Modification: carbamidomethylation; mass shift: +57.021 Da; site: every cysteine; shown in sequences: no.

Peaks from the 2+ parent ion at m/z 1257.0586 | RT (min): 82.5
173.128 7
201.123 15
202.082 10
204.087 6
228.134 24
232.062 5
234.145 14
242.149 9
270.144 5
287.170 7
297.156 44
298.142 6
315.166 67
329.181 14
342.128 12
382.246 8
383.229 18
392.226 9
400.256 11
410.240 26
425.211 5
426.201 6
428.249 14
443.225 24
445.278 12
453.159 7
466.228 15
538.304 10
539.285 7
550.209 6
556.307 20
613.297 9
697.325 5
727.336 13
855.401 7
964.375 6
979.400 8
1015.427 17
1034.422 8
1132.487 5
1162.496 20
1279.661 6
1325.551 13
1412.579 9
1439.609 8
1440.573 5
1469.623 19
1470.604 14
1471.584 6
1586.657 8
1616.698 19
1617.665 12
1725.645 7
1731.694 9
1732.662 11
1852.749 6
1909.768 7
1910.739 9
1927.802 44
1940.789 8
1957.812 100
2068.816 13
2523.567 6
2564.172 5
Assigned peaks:
  1957.812 y16
  315.166 b3
  297.156 b3-H2O
  410.240 b4-H2O
  228.134 b2
  443.225 internal NSLQ
  1162.496 y9
  556.307 b5
  1616.698 y13
  1469.623 y12
  201.123 internal SL
  329.181 internal SLQ
  428.249 b4
  1325.551 y10
  2068.816 y17-NH3
  400.256 a4
  538.304 b5-H2O
  202.082 internal NS
  1412.579 y11
  242.149 internal LQ
  1731.694 y14
  1940.789 y16-NH3
  979.400 y16++
  1034.422 y17-H2O++
  173.128 internal SL-CO
  287.170 a3
  539.285 b5-NH3
  298.142 b3-NH3
Plausible peptides:
1. INSLQPEDFGSYYCQHHYGTP | 90%
PTMs: only the fixed ones | Elemental formula: C112H153N29O36S | Precursor mass error: +10.8 ppm | Share of listed intensity explained: 61% | Source protein: Immunoglobulin kappa variable 12-44 (Igkv12-44, A0A140T8M2) | Species: Mus musculus | Measured neutral mass: 2512.103 Da

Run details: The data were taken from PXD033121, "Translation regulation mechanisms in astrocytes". Sample origin: Mus musculus. Digested with trypsin. Instrument = Q Exactive HF; fragmentation = HCD.